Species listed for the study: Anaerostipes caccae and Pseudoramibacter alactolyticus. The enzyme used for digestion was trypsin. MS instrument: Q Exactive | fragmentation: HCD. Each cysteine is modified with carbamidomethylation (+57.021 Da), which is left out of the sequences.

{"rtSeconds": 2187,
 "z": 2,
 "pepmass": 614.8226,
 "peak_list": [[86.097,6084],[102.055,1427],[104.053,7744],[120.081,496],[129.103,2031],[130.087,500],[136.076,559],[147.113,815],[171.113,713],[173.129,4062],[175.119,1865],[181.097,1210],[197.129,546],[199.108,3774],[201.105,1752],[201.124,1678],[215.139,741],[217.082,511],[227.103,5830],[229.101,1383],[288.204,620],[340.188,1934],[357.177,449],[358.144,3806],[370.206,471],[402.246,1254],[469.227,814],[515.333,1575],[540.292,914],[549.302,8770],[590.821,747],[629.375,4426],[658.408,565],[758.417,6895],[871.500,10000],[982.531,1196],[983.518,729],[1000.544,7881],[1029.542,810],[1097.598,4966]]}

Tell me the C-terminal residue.
Arginine, symbol R.

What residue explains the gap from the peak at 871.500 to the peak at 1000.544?
Observed difference: 129.044. Matching residue: glutamate (E). Residue mass: 129.043.

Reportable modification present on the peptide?
No modification to report.

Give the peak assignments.
871.50  y(7)
549.30  y(9) 2+
1000.54  y(8)
104.05  M immonium
758.42  y(6)
86.10  L/I immonium
227.10  int(PE)
1097.60  y(9)
629.38  y(5)
358.14  b(3)
199.11  int(PE-CO)
340.19  int(PEL)
175.12  y(1)
201.11  a(2)
515.33  y(4)
102.06  E immonium
229.10  b(2)
402.25  y(3)
982.53  y(8)-H2O
540.29  y(9)-H2O 2+
469.23  int(PELE)
983.52  y(8)-NH3
288.20  y(2)
357.18  int(LEN)

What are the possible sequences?
MPELENINIR
Confidence in the match: 99%
Runners-up: none

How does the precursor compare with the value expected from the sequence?
Computed m/z 614.8214, giving +2.0 ppm error.